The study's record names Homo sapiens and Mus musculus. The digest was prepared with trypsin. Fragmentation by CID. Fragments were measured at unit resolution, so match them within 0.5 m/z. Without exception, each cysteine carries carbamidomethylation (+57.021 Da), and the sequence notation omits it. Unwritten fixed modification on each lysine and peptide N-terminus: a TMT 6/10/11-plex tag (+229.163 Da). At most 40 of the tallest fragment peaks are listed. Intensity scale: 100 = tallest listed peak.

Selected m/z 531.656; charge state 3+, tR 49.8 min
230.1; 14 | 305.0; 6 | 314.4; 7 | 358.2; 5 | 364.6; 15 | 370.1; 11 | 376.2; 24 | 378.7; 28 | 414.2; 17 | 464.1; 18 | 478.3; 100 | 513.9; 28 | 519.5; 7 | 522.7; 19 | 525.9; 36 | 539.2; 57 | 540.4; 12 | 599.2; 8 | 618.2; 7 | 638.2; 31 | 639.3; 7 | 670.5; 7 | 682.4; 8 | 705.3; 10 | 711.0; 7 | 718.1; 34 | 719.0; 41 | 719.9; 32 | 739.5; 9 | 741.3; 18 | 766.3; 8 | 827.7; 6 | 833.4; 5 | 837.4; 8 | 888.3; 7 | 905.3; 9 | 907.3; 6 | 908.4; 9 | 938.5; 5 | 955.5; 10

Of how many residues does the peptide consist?
Peptide length = 9 residues.

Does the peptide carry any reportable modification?
Negative.

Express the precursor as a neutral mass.
The m/z less the proton mass (1.00728), all multiplied by 3, is 1591.946 Da.

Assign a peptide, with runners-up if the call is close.
1. RLQEAQVYK, near certain

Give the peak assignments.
[(376.2, "y1"), (539.2, "y2"), (638.2, "y3"), (766.3, "y4"), (837.4, "y5"), (314.4, "b3^2+"), (378.7, "b4^2+"), (414.2, "b5^2+"), (955.5, "b6"), (478.3, "b6^2+"), (938.5, "b6-17"), (599.2, "a3"), (370.1, "b4-17^2+ or b4-18^2+"), (525.9, "precursor-18^3+"), (540.4, "y2 13C"), (639.3, "y3 13C")]

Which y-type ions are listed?
y1, y2, y3, y4 and y5.

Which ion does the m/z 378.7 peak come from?
The annotation at m/z 378.7 is b4^2+, which stands for the first 4 residues (RLQE), charge 2+.